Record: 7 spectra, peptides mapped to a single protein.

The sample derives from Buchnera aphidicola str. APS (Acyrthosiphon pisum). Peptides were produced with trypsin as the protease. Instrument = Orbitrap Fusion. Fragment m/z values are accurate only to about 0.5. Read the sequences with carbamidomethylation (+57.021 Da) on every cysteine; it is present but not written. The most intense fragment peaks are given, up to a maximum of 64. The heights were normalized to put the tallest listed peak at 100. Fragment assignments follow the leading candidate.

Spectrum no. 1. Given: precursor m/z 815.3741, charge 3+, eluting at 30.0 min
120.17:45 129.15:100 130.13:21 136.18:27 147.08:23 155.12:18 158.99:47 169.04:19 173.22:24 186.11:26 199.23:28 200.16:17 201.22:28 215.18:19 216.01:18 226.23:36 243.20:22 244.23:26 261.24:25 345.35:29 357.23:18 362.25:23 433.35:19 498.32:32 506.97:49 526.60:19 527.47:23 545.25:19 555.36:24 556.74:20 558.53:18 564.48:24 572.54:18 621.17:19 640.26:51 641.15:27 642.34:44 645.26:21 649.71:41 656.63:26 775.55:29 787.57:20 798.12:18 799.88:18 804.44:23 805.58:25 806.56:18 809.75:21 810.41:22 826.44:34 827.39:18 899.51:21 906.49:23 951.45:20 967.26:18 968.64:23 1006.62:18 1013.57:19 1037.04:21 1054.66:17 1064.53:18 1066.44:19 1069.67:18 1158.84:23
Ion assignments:
129.15: y1-H2O
136.18: imm(Y)
147.08: y1
226.23: b2-H2O
243.20: y2-H2O
244.23: b2
261.24: y2
345.35: y3-NH3
362.25: y3
433.35: y4
555.36: b5-NH3
558.53: b10-H2O 2+
572.54: b5
656.63: y11 2+
775.55: y7
809.75: prec-H2O 3+
826.44: b14-H2O 2+
906.49: y8
1006.62: b17 2+
1037.04: y18 2+
1069.67: y9
1158.84: y20 2+
Sequence: KDQSIEDMADKNYMNDIATNK [0.99]

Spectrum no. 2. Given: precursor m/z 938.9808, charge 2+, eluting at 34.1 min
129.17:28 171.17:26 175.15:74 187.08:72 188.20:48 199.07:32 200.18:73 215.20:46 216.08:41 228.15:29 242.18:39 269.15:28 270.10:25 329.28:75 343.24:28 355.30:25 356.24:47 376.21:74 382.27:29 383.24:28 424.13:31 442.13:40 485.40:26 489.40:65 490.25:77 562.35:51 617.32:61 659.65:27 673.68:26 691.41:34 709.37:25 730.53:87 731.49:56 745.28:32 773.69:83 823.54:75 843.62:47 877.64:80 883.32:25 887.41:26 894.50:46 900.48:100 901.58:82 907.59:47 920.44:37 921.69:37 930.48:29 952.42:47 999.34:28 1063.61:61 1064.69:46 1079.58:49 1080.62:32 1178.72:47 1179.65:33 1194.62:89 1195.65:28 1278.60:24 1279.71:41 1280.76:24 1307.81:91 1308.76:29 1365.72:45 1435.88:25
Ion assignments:
175.15: y1
187.08: a2
215.20: b2
329.28: b3
356.24: y3-H2O
562.35: y5
709.37: y6
823.54: y7
907.59: b8-H2O
952.42: y8
1194.62: y10
1195.65: y10 iso1
1307.81: y11
1308.76: y11 iso1
1435.88: y12
Sequence: TINLQLNQENFSTAQR [0.99]

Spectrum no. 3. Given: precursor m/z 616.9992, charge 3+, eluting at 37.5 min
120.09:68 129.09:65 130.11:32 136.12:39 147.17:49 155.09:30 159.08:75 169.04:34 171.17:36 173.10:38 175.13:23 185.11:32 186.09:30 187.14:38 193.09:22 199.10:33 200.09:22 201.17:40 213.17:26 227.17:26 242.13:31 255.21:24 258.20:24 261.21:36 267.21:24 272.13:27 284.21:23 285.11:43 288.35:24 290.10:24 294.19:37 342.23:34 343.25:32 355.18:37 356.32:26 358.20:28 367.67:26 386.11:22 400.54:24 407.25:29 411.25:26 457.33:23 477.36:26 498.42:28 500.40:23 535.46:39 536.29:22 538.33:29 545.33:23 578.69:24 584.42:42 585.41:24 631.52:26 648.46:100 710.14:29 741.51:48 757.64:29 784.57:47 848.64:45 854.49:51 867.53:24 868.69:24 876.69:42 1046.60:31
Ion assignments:
147.17: y1
171.17: b2
272.13: b3
294.19: y2
407.25: y3
498.42: y8 2+
535.46: y4
648.46: y5
741.51: b7
848.64: y7
854.49: b8
868.69: y15 2+
Sequence: LGTKPDELM[Oxidation]SILQLM[Oxidation]K [0.99]

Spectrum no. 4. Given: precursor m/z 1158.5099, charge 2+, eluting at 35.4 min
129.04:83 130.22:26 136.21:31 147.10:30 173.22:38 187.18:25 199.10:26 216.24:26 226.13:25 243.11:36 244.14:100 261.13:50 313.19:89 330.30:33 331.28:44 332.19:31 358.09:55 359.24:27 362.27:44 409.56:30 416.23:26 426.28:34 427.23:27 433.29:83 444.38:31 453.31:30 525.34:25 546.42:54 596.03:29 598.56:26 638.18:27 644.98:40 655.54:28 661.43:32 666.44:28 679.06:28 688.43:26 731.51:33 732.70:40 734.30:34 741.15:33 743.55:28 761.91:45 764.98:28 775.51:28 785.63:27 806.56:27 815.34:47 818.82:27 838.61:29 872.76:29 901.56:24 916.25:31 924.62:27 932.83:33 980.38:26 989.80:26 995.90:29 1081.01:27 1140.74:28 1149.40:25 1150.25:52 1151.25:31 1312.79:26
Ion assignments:
136.21: imm(Y)
147.10: y1
216.24: a2
226.13: b2-H2O
243.11: y2-H2O
244.14: b2
261.13: y2
313.19: b3-H2O
331.28: b3
362.27: y3
416.23: a4 or y4-NH3
426.28: b4-H2O
433.29: y4
444.38: b4
546.42: y5
661.43: y6
688.43: b6
775.51: y7
872.76: y15 2+
1149.40: prec-H2O 2+
Sequence: DQSIEDMADKNYMNDIATNK [0.99]

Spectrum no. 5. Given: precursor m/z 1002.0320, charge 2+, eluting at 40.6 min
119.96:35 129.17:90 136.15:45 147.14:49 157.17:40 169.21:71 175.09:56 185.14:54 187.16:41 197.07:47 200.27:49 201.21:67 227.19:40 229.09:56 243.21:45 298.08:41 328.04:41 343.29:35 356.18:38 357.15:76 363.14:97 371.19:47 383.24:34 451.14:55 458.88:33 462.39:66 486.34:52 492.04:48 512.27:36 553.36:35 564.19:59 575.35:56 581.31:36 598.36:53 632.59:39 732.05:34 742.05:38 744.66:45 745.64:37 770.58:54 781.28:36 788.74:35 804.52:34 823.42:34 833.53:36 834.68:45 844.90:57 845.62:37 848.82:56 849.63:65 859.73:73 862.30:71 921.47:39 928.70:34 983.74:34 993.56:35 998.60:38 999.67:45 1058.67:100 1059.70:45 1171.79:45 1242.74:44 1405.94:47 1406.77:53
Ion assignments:
129.17: b2
136.15: imm(Y)
147.14: y1
243.21: b3
357.15: b4
363.14: y3
462.39: y4
575.35: y5
581.31: b6-NH3
598.36: b6
859.73: y8
1058.67: y10
1059.70: y10 iso1
1171.79: y11
1242.74: y12
1405.94: y13
Sequence: GANNQIYAIAQGNILVSEK [0.99]

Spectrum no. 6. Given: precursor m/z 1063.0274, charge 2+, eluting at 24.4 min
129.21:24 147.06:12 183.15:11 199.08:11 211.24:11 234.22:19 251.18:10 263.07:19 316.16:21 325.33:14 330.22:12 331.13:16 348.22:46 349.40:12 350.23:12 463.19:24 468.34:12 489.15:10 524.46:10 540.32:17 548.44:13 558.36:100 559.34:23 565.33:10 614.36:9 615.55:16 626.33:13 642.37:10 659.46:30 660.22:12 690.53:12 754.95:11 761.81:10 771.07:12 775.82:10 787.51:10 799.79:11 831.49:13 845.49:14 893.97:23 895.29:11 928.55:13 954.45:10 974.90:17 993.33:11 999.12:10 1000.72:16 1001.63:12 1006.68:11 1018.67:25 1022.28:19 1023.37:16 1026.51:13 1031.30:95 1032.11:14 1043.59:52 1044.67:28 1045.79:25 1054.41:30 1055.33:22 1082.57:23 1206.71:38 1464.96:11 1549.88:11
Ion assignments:
129.21: y1-H2O
147.06: y1
183.15: b2-H2O
234.22: y2
316.16: b3
330.22: y3-H2O
331.13: y3-NH3
348.22: y3
463.19: b4
540.32: y5-H2O
558.36: y5
559.34: y5 iso1
642.37: y6-NH3
659.46: y6
831.49: y8
928.55: y9-H2O
1006.68: y18 2+
1026.51: y10-NH3
1043.59: y10
1044.67: y10 iso1
1054.41: prec-H2O 2+
1082.57: b9
1206.71: y11
1549.88: y14
Sequence: ISDM[Oxidation]INTKYPDTATPINSK [0.99]

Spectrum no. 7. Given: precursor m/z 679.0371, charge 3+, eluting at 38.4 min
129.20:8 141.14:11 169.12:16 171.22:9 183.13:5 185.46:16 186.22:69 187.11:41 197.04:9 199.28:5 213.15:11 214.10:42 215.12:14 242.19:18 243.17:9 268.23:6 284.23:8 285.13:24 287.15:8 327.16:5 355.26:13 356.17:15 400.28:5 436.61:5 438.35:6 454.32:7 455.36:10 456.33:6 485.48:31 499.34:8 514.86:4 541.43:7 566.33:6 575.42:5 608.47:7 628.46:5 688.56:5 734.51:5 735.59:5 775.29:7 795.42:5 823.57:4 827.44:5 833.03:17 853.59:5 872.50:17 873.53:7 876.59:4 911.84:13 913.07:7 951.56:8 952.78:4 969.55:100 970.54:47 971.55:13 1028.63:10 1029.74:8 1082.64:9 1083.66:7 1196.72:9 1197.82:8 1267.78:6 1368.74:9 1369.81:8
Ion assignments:
129.20: y1-H2O
186.22: a2
197.04: b2-NH3
214.10: b2
268.23: b3-NH3
285.13: b3
356.17: b4
438.35: b5-NH3
455.36: b5
485.48: y9 2+
541.43: y5
628.46: y6
734.51: y14 2+
775.29: y7
872.50: y8
873.53: y8 iso1
911.84: y18 2+
951.56: y9-H2O
969.55: y9
970.54: y9 iso1
1082.64: y10
1083.66: y10 iso1
1196.72: y11
1197.82: y11 iso1
1267.78: y12
1368.74: y13
1369.81: y13 iso1
Sequence: NVAAVIVTANLPPFSHAGEK [0.99]

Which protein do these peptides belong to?
Flagellar P-ring protein (flgI, P57426).

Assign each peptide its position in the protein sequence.
NVAAVIVTANLPPFSHAGEK (89-108), GANNQIYAIAQGNILVSEK (134-152), TINLQLNQENFSTAQR (191-206), ISDMINTKYPDTATPINSK (207-225), KDQSIEDMADKNYMNDIATNK (312-332), DQSIEDMADKNYMNDIATNK (313-332), LGTKPDELMSILQLMK (345-360).

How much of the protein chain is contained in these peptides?
30% of the sequence (111 out of 372 residues).